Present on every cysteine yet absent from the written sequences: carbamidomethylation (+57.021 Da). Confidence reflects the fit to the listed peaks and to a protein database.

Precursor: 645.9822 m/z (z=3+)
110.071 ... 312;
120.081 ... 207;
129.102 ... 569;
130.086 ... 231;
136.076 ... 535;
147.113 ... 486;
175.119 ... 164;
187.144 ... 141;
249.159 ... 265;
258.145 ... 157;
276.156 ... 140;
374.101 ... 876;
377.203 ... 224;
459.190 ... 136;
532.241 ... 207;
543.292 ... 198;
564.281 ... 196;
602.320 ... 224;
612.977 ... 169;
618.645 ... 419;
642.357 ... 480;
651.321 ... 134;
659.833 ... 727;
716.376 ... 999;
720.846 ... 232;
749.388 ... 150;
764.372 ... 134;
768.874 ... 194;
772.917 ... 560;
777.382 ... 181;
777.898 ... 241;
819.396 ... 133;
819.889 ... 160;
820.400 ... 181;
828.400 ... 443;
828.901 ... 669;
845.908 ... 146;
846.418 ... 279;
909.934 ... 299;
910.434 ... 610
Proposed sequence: EDM(ox)IIDRINENSITEK - uncertain, 50%; or EDM(ox)LIDRINENSITEK - uncertain, 50%
Peaks accounted for (best match): y1-H2O+ at 129.10 | y1-NH3+ at 130.09 | y1+ at 147.11 | y2-H2O+ at 258.15 | y2+ at 276.16 | b3-H2O+ at 374.10 | y3+ at 377.20 | y10++ at 602.32 | y11-NH3++ at 651.32 | y11++ at 659.83 | y12++ at 716.38 | y13++ at 772.92 | y7+ at 820.40

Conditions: Organisms in this study: Homo sapiens and Mus musculus. The sample: strain: C57BL/6; material: cerebellum; genotype: Sacs knockout; extract: whole tissue lysate (8 M urea); method: Orbitrap Exploris 480. Peptides were generated by digestion with trypsin. Dissociation method: HCD.